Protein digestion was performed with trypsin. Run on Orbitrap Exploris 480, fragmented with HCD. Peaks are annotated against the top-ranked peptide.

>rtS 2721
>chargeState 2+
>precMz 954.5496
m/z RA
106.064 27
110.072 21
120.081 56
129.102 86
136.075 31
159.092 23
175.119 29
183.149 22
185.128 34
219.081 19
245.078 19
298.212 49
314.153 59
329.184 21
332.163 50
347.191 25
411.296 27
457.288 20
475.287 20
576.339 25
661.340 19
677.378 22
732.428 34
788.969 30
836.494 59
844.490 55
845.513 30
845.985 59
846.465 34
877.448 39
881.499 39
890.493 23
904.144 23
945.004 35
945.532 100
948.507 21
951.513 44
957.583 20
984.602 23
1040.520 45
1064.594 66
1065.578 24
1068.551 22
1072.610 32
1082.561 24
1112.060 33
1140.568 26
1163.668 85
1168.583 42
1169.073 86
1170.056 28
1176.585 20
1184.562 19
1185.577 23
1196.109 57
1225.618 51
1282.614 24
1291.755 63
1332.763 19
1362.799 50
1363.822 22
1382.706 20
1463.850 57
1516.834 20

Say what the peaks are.
| m/z | ion |
|---|---|
| 347.191 | y_3 |
| 475.287 | y_4 |
| 576.339 | y_5 |
| 836.494 | y_7 |
| 951.513 | y_8 |
| 1064.594 | y_9 |
| 1163.668 | y_10 |
| 1291.755 | y_11 |
| 1362.799 | y_12 |
| 1463.850 | y_13 |
| 732.428 | y_13(2+) |
| 788.969 | y_14(2+) |
| 845.513 | y_15(2+) |
| 219.081 | b_2 |
| 332.163 | b_3 |
| 844.490 | b_8 |
| 957.583 | b_9 |
| 1072.610 | b_10 |
| 1332.763 | b_12 |
| 845.985 | b_15(2+) |
| 881.499 | b_16(2+) |
| 129.102 | y_1-H2O |
| 329.184 | y_3-H2O |
| 314.153 | b_3-H2O |
| 945.532 | parent-H2O(2+) |
| 120.081 | imm F |

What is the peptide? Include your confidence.
MSLLTAKVLDFLTKEAK (confidence 0.99)